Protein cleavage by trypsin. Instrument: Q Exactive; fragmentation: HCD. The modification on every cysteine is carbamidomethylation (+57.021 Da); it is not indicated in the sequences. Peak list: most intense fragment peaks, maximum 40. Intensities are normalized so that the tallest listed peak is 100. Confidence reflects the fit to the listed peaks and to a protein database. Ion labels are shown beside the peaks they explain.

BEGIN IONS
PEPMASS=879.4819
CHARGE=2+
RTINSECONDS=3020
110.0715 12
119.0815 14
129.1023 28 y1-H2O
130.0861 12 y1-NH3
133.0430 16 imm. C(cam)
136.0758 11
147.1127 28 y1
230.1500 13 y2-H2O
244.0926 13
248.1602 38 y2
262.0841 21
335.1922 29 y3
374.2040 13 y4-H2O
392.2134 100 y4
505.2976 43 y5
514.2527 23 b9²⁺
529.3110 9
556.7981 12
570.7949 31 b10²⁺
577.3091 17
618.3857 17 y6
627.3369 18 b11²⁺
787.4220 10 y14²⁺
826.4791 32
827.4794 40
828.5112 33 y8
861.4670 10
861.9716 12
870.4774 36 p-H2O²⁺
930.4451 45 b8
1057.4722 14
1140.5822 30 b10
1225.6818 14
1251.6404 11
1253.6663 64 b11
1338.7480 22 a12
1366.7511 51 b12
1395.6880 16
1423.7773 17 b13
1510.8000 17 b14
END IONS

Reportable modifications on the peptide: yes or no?
The answer is no.

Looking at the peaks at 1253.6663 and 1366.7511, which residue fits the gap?
The difference is 113.0848, which corresponds to leucine or isoleucine (L/I), residue mass 113.0841.

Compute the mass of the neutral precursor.
With 1.00728 as the proton mass, (m/z − 1.00728) × 2 = 1756.949 Da.

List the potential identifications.
1. ALCATRQEPLLIGSTK, confident, 99%

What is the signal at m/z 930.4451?
At m/z 930.4451 the ion is b8, which denotes the first 8 residues (ALCATRQE), charge 1+.

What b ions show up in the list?
b8, b9, b10, b11, b12, b13 and b14.

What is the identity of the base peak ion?
Peak at m/z 392.2134, assigned y4: the last 4 residues (GSTK), charge 1+.

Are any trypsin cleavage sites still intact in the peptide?
1 left uncut: after R6.